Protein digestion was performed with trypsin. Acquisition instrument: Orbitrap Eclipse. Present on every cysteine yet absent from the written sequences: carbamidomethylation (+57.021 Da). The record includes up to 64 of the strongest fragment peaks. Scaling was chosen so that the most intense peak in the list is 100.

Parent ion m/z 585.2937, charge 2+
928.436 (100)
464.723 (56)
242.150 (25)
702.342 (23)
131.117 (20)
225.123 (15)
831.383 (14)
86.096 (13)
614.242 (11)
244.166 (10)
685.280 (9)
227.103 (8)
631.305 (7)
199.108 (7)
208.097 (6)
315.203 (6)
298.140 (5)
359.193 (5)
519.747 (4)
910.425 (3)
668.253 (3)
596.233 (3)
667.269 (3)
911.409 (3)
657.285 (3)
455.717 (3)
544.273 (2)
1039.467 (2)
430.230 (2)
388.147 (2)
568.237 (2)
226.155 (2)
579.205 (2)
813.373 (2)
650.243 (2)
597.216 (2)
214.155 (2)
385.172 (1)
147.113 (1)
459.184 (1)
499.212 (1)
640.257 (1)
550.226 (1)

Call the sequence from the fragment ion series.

The 2+ precursor at m/z 585.2937 corresponds to a neutral mass of 1168.573 Da.

With water plus a proton (19.018) as the starting point, the y ladder from the C-terminus reads:
y1 147.113: +128.095 = K
y2 244.166: +97.053 = P
y3 315.203: +71.037 = A
y4 430.230: +115.027 = D
y5 544.273: +114.043 = N
y6 631.305: +87.032 = S
y7 702.342: +71.037 = A
y8 831.383: +129.041 = E
y9 928.436: +97.053 = P
How far from the last y ion to MH+? 241.14 = maybe L/I + Q; order not shown

Result: <gap 241.14>PEASNDAPK, incomplete where a mass is shown.

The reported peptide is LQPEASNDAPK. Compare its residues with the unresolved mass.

LQ weighs 241.143, for the gap of 241.14.
Whole peptide: calculated 1168.572 Da, measured 1168.573.

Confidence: 0.99
Fragment ions:
  928.436 y9
  464.723 y9++
  242.150 b2
  702.342 y7
  225.123 b2-NH3
  831.383 y8
  86.096 immonium L/I
  614.242 internal PEASND
  244.166 y2
  227.103 internal PE
  631.305 y6
  199.108 internal PE-CO
  315.203 y3
  298.140 internal PEA
  519.747 y10-H2O++
  910.425 y9-H2O
  911.409 y9-NH3
  455.717 y9-H2O++
  544.273 y5
  1039.467 y10-NH3
  430.230 y4
  388.147 internal ASND
  226.155 y2-H2O
  813.373 y8-H2O
  214.155 a2
  385.172 internal PEAS
  147.113 y1
  499.212 internal PEASN